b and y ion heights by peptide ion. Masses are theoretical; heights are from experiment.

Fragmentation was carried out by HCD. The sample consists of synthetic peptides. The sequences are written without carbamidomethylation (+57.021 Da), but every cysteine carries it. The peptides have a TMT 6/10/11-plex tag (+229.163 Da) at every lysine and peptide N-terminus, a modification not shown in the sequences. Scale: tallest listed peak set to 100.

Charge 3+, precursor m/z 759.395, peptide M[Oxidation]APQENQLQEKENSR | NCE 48
175.119 100 y1+
262.151 36 y2+
376.194 86 y3+
377.206 87 b1+
431.751 26 y5++
448.243 83 b2+
496.272 5 y6++
505.237 32 y4+
545.295 5 b3+
560.301 9 y7++
616.843 11 y8++
673.354 17 b4+
680.873 8 y9++
737.894 8 y10++
802.416 17 y11++
862.494 27 y5+
914.971 18 y13++
950.996 4 b12++
991.537 16 y6+
1119.596 15 y7+
1232.680 14 y8+
1360.738 5 y9+

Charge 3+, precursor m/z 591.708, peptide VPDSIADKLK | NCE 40
329.239 88 b1+
376.276 27 y1+
423.812 58 y3++
426.291 1 b2+
481.326 7 y4++
489.360 15 y2+
516.845 10 y5++
541.318 23 b3+
573.387 4 y6++
616.903 42 y7++
628.350 9 b4+
642.882 5 b8++
674.416 8 y8++
699.424 2 b9++
722.942 100 y9++
741.434 5 b5+
812.472 3 b6+
846.618 6 y3+
927.498 14 b7+
961.645 7 y4+
1032.682 10 y5+
1145.766 2 y6+
1232.798 2 y7+
1347.825 1 y8+
1444.878 2 y9+

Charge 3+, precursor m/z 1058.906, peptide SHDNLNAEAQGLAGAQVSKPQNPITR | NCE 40
175.119 31 y1+
276.167 9 y2+
285.148 4 b3++
317.202 24 b1+
342.169 37 b4++
398.711 25 b5++
454.261 20 b2+
455.733 67 b6++
486.303 42 y4+
491.251 57 b7++
555.773 48 b8++
569.288 78 b3+
591.291 22 b9++
591.861 4 y8++
600.346 12 y5+
635.377 12 y9++
655.320 14 b10++
683.331 52 b4+
683.831 36 b11++
684.912 4 y10++
728.405 4 y6+
740.373 3 b12++
748.941 9 y11++
775.892 3 b13++
784.460 15 y12++
796.415 33 b5+
812.970 13 y13++
825.458 100 y7+
848.489 12 y14++
905.031 5 y15++
910.458 48 b6+
933.542 9 y16++
953.484 10 b17++
981.495 32 b7+
997.571 5 y17++
1033.089 4 y18++
1097.611 4 y19++
1110.538 45 b8+
1181.575 26 b9+
1269.748 41 y9+
1309.633 11 b10+
1366.655 9 b11+
1368.816 19 y10+
1496.875 14 y11+
1550.776 3 b13+
1567.912 7 y12+
1624.933 20 y13+
1678.835 3 b15+
1695.970 14 y14+
1809.054 3 y15+
1866.076 6 y16+

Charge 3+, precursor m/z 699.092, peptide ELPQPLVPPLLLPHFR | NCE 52
175.119 10 y1+
278.653 1 y4++
322.187 5 y2+
359.213 66 b1+
459.246 2 y3+
472.297 100 b2+
556.299 22 y4+
569.350 12 b3+
697.408 54 b4+
782.467 9 y6+
794.461 1 b5+
895.551 6 y7+
907.545 2 b6+
992.604 7 y8+
1089.657 6 y9+

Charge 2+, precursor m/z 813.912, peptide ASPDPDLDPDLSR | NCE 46
175.119 55 y1+
262.151 11 y2+
301.207 53 b1+
375.235 91 y3+
388.239 31 b2+
485.292 2 b3+
490.262 4 y4+
587.315 100 y5+
600.319 41 b4+
812.399 14 b6+
815.426 3 y7+
1027.505 5 y9+
1040.510 2 b8+